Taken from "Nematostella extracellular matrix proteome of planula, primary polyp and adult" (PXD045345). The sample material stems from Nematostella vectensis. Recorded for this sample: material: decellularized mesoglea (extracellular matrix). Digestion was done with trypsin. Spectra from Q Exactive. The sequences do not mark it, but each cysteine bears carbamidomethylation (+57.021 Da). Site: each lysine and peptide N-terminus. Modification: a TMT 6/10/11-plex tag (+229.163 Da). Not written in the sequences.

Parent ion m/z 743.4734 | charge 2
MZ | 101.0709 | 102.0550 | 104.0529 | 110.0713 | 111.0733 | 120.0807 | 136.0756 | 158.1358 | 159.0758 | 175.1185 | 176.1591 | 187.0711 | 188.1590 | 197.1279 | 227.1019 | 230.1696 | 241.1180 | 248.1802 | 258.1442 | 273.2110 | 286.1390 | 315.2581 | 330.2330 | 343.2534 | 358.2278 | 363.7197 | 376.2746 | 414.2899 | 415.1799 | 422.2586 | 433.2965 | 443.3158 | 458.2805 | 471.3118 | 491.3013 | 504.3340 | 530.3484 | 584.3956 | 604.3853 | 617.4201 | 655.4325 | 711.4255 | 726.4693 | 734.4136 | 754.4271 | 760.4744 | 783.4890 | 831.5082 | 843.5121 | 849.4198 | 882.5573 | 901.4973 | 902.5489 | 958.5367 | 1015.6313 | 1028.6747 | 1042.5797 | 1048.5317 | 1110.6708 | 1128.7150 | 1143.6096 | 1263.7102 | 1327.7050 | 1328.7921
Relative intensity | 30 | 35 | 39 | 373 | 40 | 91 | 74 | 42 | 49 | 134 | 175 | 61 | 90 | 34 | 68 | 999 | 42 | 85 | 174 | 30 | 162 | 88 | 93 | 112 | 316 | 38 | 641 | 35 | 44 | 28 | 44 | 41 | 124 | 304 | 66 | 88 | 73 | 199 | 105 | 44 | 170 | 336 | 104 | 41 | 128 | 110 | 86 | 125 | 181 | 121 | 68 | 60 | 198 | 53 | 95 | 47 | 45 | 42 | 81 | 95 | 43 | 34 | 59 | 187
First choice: QLIAAGVLDK
Probability correct: 0.99
Modified residues: only the fixed ones
Chemical formula: C62[13C]8H122N14[15N]2O18
Calculated mass: 1484.9332 Da
Mass error: -0.6 ppm
Bonds covered: 9 of 9
From protein: RNA helicase (NEMVEDRAFT_v1g158380, A7RGM5)
Position in protein: 127-136
Taxon: Nematostella vectensis
Observed mass: 1484.932 Da
Order not shown by the fragments: none
Explained peaks:
| m/z | ion |
|---|---|
| 101.0709 | imm(Q) |
| 230.1696 | cleaved tag |
| 330.2330 | a1 |
| 358.2278 | b1 |
| 376.2746 | y1 |
| 443.3158 | a2 |
| 471.3118 | b2 |
| 491.3013 | y2 |
| 584.3956 | b3 |
| 604.3853 | y3 |
| 655.4325 | b4 |
| 726.4693 | b5 |
| 760.4744 | y5 |
| 783.4890 | b6 |
| 831.5082 | y6 |
| 882.5573 | b7 |
| 902.5489 | y7 |
| 1015.6313 | y8 |
| 1110.6708 | b9 |
| 1128.7150 | y9 |